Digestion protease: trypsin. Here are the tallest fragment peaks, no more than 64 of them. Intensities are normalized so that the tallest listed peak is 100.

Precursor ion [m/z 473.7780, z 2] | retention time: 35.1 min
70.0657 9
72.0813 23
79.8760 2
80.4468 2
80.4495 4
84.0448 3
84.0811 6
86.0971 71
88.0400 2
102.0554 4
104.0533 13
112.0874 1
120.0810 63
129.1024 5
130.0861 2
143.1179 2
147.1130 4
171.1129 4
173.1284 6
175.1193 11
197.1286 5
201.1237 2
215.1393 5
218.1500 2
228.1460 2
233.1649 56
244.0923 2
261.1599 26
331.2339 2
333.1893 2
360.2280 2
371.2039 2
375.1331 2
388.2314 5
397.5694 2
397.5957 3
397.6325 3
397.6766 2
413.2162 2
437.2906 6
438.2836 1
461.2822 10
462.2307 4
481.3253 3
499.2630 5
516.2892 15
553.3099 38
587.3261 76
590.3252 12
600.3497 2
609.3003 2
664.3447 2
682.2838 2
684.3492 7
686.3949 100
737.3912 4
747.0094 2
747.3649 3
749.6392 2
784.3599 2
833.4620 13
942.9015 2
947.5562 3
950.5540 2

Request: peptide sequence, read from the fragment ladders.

With m/z 473.7780 and charge 2+, the precursor has a neutral mass of 945.541 Da.

Stepping through the y ions from the C-terminus, beginning from water plus a proton (19.018):
y1 175.1193: +156.1015 = R
y3 388.2314: +213.1121 = a gap consistent with G + R, or N + V
y4 516.2892: +128.0578 = Q
y5 587.3261: +71.0369 = A
y6 686.3949: +99.0688 = V
y7 833.4620: +147.0671 = F
Gap between the last y ion and the whole peptide (MH+): 113.09 = L/I

From a start of one proton (1.007), the b ions read from the N-terminal end:
b2 261.1599: +260.1526 = a gap consistent with F + L/I
b3 360.2280: +99.0681 = V

Putting the steps together: LFVAQ[gap 213.1121]R. This is not a full sequence. Leu and Ile weigh the same, so both are written L.

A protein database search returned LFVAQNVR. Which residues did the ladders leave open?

NV accounts for the 213.1121 gap (calc. 213.111).
The whole peptide comes to 945.540 Da, against 945.541 measured.

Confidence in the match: firm
Identified fragments: 72.0813 is imm. V; 84.0448 is imm. Q-NH3; 86.0971 is imm. L/I; 112.0874 is imm. R-NH3; 120.0810 is imm. F; 143.1179 is internal-VA-CO; 171.1129 is internal-VA; 175.1193 is y1; 233.1649 is a2; 261.1599 is b2; 360.2280 is b3; 371.2039 is y3-NH3; 388.2314 is y3; 413.2162 is internal-VAQN; 499.2630 is y4-NH3; 516.2892 is y4; 587.3261 is y5; 686.3949 is y6; 833.4620 is y7
Another precursor seems to contribute: RAPIDMFEGTRK, 3+, precursor 474.25. Ions: 147.1130 is y1; 228.1460 is b2; 438.2836 is b4; 461.2822 is y4; 553.3099 is b5; 590.3252 is y5; 684.3492 is b6; 737.3912 is y6